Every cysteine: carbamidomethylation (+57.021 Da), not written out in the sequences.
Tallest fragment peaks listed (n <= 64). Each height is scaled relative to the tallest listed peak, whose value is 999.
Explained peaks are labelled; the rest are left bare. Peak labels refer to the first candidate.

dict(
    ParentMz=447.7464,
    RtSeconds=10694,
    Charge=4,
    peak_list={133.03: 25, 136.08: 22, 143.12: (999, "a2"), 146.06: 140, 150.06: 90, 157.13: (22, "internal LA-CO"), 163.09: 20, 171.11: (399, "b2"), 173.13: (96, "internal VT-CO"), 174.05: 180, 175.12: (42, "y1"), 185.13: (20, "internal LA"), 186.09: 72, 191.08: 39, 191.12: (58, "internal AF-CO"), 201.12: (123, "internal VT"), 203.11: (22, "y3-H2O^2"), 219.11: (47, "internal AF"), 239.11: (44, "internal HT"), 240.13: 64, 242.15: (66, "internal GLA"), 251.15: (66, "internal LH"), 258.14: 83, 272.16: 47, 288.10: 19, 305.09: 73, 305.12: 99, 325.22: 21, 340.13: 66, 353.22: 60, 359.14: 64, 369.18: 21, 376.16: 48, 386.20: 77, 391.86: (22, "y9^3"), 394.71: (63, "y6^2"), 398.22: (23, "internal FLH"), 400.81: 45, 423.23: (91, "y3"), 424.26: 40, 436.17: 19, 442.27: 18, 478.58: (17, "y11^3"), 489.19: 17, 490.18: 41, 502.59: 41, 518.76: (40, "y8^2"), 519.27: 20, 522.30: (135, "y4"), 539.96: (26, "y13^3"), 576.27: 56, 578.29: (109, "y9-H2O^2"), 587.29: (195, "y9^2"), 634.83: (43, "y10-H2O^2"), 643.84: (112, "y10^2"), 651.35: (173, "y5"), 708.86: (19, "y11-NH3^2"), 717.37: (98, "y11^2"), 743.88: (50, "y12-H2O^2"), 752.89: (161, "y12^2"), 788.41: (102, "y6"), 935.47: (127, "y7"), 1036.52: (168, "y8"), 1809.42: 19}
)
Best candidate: LGLAFLHTFHEVTFR
ID confidence: firm
Close rivals: n/a
Mods: none
Protein: RAS guanyl-releasing protein 4 (RASGRP4, Q8TDF6)
Residues: 535-549
Protein's organism: Homo sapiens
Observed mass: 1786.956 Da
Order taken from the database: L1-G2, T13-F14

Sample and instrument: The analysed material came from Homo sapiens. Nuclear extracts incubated with immobilised DNA baits; on-bead digestion, direct dimethyl labeling (forward/reverse swap) or label-free; nuclear proteomes by FASP with SAX fractionation and UPS2 spike-in; Q Exactive LC-MS/MS. Sample details: material: peripheral blood mononuclear cell nuclear extract; treatment: none (nuclear proteome); extract: nuclear extract, FASP digest; method: label-free, SAX fractionation; fraction: SAX pH 4. The proteins underwent trypsin digestion. Which fragmentation method? HCD.